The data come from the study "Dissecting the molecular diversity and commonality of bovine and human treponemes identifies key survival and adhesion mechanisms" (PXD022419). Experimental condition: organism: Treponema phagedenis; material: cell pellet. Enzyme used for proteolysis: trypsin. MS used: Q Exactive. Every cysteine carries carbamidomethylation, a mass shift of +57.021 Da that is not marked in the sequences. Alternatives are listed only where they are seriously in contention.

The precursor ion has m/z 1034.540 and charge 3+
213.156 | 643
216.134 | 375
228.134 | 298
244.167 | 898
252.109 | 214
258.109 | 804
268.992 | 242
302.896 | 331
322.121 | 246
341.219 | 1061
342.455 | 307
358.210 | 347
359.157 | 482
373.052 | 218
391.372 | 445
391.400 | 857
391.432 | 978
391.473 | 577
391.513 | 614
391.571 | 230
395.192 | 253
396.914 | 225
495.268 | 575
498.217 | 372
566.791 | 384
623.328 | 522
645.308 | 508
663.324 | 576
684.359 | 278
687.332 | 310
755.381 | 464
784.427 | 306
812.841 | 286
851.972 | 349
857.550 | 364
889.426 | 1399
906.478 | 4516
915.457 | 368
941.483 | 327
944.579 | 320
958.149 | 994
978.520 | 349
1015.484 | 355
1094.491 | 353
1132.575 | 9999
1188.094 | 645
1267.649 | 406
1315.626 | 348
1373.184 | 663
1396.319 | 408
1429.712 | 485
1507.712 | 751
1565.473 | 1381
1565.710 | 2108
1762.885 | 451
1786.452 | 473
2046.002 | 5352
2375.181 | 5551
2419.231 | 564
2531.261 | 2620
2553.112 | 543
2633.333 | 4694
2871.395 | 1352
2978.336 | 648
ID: LVQETGVSQIHFAALCSKPEPSVQHNPK (90%)
Chemical formula: C136H217N39O42S
Monoisotopic mass: 3100.5764 Da
Explained intensity: 53%
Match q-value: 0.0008
Protein match: PF03932 family protein CutC (cutC, A0A0B7GXN4)
Protein positions: 190-217
Observed mass: 3100.598 Da
Assigned peaks:
213.156,b2+
216.134,int SK
228.134,int VQ
244.167,y2+
252.109,int HN
258.109,int QE
341.219,b3+
358.210,y3+
359.157,int QET
495.268,y4+
566.791,y10++
623.328,y5+
663.324,int PSVQHN
906.478,y8+
1015.484,y18-NH3++
1132.575,y10+
1188.094,y21++
1429.712,b26++
1507.712,y13+
1762.885,y16+
2375.181,y21+
2531.261,y23+
2871.395,y26-H2O+